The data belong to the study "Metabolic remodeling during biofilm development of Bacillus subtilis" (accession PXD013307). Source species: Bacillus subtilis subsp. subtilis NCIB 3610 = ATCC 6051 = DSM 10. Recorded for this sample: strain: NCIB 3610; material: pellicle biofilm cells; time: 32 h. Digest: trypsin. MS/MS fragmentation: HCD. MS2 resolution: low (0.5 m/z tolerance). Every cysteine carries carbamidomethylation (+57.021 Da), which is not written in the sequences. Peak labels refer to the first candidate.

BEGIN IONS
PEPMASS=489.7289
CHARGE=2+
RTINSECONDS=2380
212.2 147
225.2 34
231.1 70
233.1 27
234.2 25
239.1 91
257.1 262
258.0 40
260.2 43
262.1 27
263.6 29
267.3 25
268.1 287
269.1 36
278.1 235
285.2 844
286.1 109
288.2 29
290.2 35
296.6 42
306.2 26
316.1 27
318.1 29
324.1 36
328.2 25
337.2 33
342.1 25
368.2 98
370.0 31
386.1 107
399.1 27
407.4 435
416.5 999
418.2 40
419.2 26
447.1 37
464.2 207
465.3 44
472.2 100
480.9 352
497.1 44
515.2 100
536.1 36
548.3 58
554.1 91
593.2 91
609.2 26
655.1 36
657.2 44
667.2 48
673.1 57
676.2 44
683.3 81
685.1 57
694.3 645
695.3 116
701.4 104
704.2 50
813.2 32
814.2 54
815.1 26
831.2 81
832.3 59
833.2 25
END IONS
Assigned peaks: 278.1: y2 +MK | 464.2: y3 +W | 593.2: y4 +E | 694.3: y5 +T | 831.2: y6 +H | 285.2: b2 +FH | 386.1: b3 +T | 515.2: b4 +E | 701.4: b5 +W | 260.2: y2-18 | 447.1: y3-17 | 676.2: y5-18 | 813.2: y6-18 | 407.4: y6-18^2 | 268.1: b2-17 | 368.2: b3-18 | 497.1: b4-18 | 683.3: b5-18 | 257.1: a2 | 416.5: y6^2 or b6^2 | 480.9: precursor-18^2 | 465.3: y3+i | 695.3: y5+i
Candidate sequences:
1. FHTEWMK	almost certain, 99%
Theoretical neutral mass: 977.4429 Da
Precursor mass error: +0.3 ppm
Intensity explained: 74%
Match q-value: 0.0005
Protein: 6-phosphogluconate dehydrogenase, NADP(+)-dependent, decarboxylating (gndA, P80859)
Protein positions: 463-469
Organism: Bacillus subtilis
Precursor neutral mass: 977.443 Da
Specificity: one end was not made by the enzyme
Stretches of unproven order: M6-K7